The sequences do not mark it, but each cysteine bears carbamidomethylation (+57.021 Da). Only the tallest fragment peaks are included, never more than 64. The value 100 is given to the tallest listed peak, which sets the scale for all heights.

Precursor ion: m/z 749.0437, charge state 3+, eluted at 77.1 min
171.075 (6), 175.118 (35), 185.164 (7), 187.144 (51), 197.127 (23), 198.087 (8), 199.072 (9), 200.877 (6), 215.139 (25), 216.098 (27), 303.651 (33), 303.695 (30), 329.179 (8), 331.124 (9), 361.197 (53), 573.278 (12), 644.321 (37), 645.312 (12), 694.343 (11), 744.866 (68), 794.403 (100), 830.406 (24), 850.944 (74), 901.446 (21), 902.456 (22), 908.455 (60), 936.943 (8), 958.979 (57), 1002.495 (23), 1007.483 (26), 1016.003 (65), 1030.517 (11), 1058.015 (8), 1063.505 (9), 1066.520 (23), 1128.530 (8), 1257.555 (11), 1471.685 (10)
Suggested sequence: LTNTDIVTLENEEAELRER
Confidence in the match: 90%
PTMs: none
Elemental formula: C93H157N27O37
Explained intensity: 72%
Cleavages seen: 11 of 18
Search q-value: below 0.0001
Protein match: DNA topoisomerase 4 subunit A (parC, A0AAX1K3Q6)
Location: 427-445
Taxon: Streptococcus mutans
Measured neutral mass: 2244.109 Da
Order not fixed by the main ion series: L9-E10, N11-E12, E13-E18
Assigned peaks: 794.403: y13^2; 850.944: y14^2; 744.866: y12^2; 1016.003: y17^2; 908.455: y15^2; 958.979: y16^2; 187.144: a2; 175.118: y1; 216.098: internal-TN; 1007.483: y17-17^2; 215.139: b2; 197.127: b2-18; 1066.520: y18^2; 902.456: y7; 573.278: y9^2; 694.343: y11^2; 1257.555: y10-17; 1471.685: y12-17; 331.124: internal-NTD; 329.179: b3; 198.087: internal-TN-18; 1128.530: y9-17; 1058.015: y18-17^2

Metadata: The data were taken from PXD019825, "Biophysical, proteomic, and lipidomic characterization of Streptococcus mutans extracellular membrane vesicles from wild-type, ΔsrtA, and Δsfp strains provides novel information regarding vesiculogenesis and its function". Sample organism: Streptococcus mutans serotype C. Sample conditions: material: cytoplasmic membrane; medium: Terleckyj defined medium; genotype: wild type. The digestion used trypsin. The peptides were measured on Q Exactive HF.